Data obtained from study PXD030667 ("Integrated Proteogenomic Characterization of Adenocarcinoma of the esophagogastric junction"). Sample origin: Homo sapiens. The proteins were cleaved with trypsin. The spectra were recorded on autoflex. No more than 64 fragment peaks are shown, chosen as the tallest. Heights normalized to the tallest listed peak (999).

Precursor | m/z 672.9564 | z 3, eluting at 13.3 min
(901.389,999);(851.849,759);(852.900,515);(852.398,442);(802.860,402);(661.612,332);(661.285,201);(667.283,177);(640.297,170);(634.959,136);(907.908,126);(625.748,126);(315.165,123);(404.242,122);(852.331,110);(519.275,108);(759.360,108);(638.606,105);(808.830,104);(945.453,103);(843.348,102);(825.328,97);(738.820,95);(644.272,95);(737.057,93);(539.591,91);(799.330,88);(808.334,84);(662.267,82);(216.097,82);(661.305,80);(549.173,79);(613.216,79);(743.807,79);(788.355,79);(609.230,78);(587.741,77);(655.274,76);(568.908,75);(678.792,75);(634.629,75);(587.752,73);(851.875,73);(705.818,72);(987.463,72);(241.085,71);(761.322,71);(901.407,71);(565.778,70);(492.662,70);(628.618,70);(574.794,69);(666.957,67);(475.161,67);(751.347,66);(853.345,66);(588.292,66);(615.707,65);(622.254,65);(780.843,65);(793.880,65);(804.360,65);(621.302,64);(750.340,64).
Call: SQVSEEEGKEVES[Phospho]DKEK, probability 99%
Elemental formula: C78H130N21O39P
Error: -4.9 ppm
Bond coverage: 6 of 16
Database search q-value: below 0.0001
Source protein: Protein 4.1 (EPB41, P11171)
Organism: Homo sapiens
Order taken from the database: S1-Q2, E6-S13, K15-K17
Assignments:
216.097 → b2
315.165 → b3
404.242 → y3
475.161 → SEEE internal
519.275 → y4
565.778 → y10-H3PO4 2+
588.292 → y5-H3PO4
640.297 → prec-H3PO4 3+
666.957 → prec-H2O 3+
667.283 → prec-NH3 3+
743.807 → y12 2+
799.330 → y13-H2O 2+
802.860 → y14-H3PO4 2+
808.334 → y13 2+
808.830 → y13 2+ iso1
843.348 → y14-NH3 2+
851.849 → y14 2+
852.398 → y15-H3PO4 2+
852.900 → y15-H3PO4 2+ iso1
901.389 → y15 2+
945.453 → y8-H3PO4